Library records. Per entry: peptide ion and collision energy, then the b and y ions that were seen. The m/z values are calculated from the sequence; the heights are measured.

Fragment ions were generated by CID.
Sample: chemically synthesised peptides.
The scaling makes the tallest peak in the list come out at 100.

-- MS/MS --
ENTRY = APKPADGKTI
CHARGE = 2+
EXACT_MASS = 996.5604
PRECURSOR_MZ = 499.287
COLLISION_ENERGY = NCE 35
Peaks
169.097: 7% <b2>
233.145: 13% <b5²⁺>
233.150: 13% <y2>
267.150: 1% <y5²⁺>
297.192: 15% <b3>
319.169: 1% <b7²⁺>
351.195: 3% <y7²⁺>
361.245: 1% <y3>
383.216: 5% <b8²⁺>
394.245: 1% <b4>
415.243: 100% <y8²⁺>
418.266: 14% <y4>
433.740: 32% <b9²⁺>
463.769: 8% <y9²⁺>
465.282: 4% <b5>
533.293: 2% <y5>
580.309: 16% <b6>
637.330: 2% <b7>
701.383: 72% <y7>
765.425: 26% <b8>
829.478: 5% <y8>
866.473: 1% <b9>

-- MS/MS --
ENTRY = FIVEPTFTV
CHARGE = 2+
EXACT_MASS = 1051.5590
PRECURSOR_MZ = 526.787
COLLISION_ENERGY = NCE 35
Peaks
219.134: 23% <y2>
261.160: 26% <b2>
360.228: 64% <b3>
366.202: 14% <y3>
467.250: 65% <y4>
489.271: 100% <b4>
564.303: 79% <y5>
687.371: 8% <b6>
693.345: 14% <y6>
792.414: 14% <y7>
834.440: 43% <b7>
905.498: 2% <y8>
935.487: 60% <b8>

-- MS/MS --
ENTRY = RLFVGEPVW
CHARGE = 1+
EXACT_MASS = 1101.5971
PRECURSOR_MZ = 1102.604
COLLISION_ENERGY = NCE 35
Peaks
401.218: 4% <y3>
417.261: 2% <b3>
516.329: 2% <b4>
530.261: 1% <y4>
573.351: 10% <b5>
587.282: 2% <y5>
686.351: 2% <y6>
702.393: 90% <b6>
799.446: 2% <b7>
833.419: 2% <y7>
898.515: 100% <b8>
946.503: 1% <y8>

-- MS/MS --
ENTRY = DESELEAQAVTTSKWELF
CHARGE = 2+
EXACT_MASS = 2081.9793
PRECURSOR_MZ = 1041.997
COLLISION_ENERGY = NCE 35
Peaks
332.109: 1% <b3>
408.213: 2% <y3>
461.151: 2% <b4>
574.235: 3% <b5>
591.314: 1% <y10²⁺>
594.292: 4% <y4>
655.343: 1% <y11²⁺>
703.278: 5% <b6>
722.387: 7% <y5>
745.354: 10% <b14²⁺>
755.383: 2% <y13²⁺>
774.315: 7% <b7>
809.419: 14% <y6>
838.394: 10% <b15²⁺>
876.446: 97% <y15²⁺>
902.374: 10% <b8>
902.915: 50% <b16²⁺>
910.467: 15% <y7>
959.457: 100% <b17²⁺>
973.411: 10% <b9>
984.483: 15% <y17²⁺>
1011.515: 42% <y8>
1072.479: 19% <b10>
1110.583: 7% <y9>
1173.527: 9% <b11>
1181.620: 10% <y10>
1274.575: 3% <b12>
1309.679: 5% <y11>
1361.607: 6% <b13>
1380.716: 6% <y12>
1489.702: 9% <b14>
1509.758: 2% <y13>
1622.842: 2% <y14>
1675.781: 5% <b15>
1751.885: 1% <y15>
1804.824: 8% <b16>
1838.917: 1% <y16>

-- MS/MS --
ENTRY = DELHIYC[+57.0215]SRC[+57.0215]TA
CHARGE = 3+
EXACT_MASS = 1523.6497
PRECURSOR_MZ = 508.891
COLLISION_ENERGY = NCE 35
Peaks
191.103: 2% <y2>
245.077: 18% <b2>
248.114: 1% <b4²⁺>
254.121: 1% <y4²⁺>
297.637: 1% <y5²⁺>
304.656: 1% <b5²⁺>
351.133: 3% <y3>
358.161: 2% <b3>
377.652: 8% <y6²⁺>
386.187: 8% <b6²⁺>
459.184: 6% <y7²⁺>
466.203: 41% <b7²⁺>
495.220: 6% <b4>
584.255: 5% <y9²⁺>
587.769: 9% <b9²⁺>
594.266: 26% <y5>
608.304: 6% <b5>
640.797: 100% <y10²⁺>
667.784: 18% <b10²⁺>
705.319: 3% <y11²⁺>
718.308: 67% <b11²⁺>
754.297: 16% <y6>
771.367: 8% <b6>
917.360: 1% <y7>
931.398: 1% <b7>
1030.444: 1% <y8>
1174.531: 1% <b9>

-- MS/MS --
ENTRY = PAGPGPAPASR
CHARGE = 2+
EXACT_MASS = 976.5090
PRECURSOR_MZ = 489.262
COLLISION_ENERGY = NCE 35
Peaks
169.097: 14% <b2>
175.119: 1% <y1>
226.119: 23% <b3>
251.143: 1% <y5²⁺>
262.151: 1% <y2>
299.669: 9% <y6²⁺>
323.171: 4% <b4>
328.180: 9% <y7²⁺>
333.188: 1% <y3>
376.706: 46% <y8²⁺>
380.193: 22% <b5>
405.217: 100% <y9²⁺>
430.241: 27% <y4>
440.735: 8% <y10²⁺>
477.246: 1% <b6>
501.278: 3% <y5>
548.283: 9% <b7>
598.331: 49% <y6>
645.336: 1% <b8>
655.352: 20% <y7>
716.373: 1% <b9>
752.405: 45% <y8>
803.405: 2% <b10>
809.426: 55% <y9>
880.464: 10% <y10>

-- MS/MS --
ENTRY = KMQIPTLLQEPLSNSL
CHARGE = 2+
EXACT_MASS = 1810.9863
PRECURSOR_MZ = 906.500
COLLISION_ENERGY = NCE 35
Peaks
260.143: 1% <b2>
333.177: 1% <y3>
388.201: 3% <b3>
420.209: 4% <y4>
463.281: 1% <b8²⁺>
501.285: 54% <b4>
527.310: 1% <b9²⁺>
533.293: 1% <y5>
591.831: 1% <b10²⁺>
598.338: 2% <b5>
630.346: 75% <y6>
640.358: 1% <b11²⁺>
696.900: 2% <b12²⁺>
699.386: 12% <b6>
740.416: 6% <b13²⁺>
759.388: 24% <y7>
797.437: 16% <b14²⁺>
812.470: 59% <b7>
840.953: 47% <b15²⁺>
887.447: 26% <y8>
925.554: 43% <b8>
1000.531: 44% <y9>
1053.613: 48% <b9>
1113.615: 12% <y10>
1182.655: 100% <b10>
1214.663: 2% <y11>
1279.708: 1% <b11>
1311.715: 88% <y12>
1392.792: 23% <b12>
1424.800: 8% <y13>
1479.824: 10% <b13>
1552.858: 2% <y14>
1593.867: 1% <b14>
1683.899: 1% <y15>

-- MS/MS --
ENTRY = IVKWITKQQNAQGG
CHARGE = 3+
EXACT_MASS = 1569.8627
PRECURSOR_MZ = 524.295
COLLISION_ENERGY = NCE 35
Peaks
171.131: 1% <b3²⁺>
213.160: 2% <b2>
261.119: 2% <y3>
264.171: 1% <b4²⁺>
320.713: 1% <b5²⁺>
332.156: 1% <y4>
341.255: 1% <b3>
371.237: 1% <b6²⁺>
415.709: 1% <y8²⁺>
435.284: 2% <b7²⁺>
446.199: 2% <y5>
466.233: 2% <y9²⁺>
499.313: 30% <b8²⁺>
527.334: 1% <b4>
563.343: 8% <b9²⁺>
574.258: 1% <y6>
615.815: 1% <y11²⁺>
620.364: 5% <b10²⁺>
640.418: 2% <b5>
655.883: 10% <b11²⁺>
679.862: 11% <y12²⁺>
702.317: 2% <y7>
719.912: 100% <b12²⁺>
729.397: 1% <y13²⁺>
741.466: 2% <b6>
748.423: 8% <b13²⁺>
830.411: 1% <y8>
869.561: 1% <b7>
931.459: 1% <y9>
997.619: 1% <b8>
1125.678: 1% <b9>
1230.623: 1% <y11>
1310.758: 1% <b11>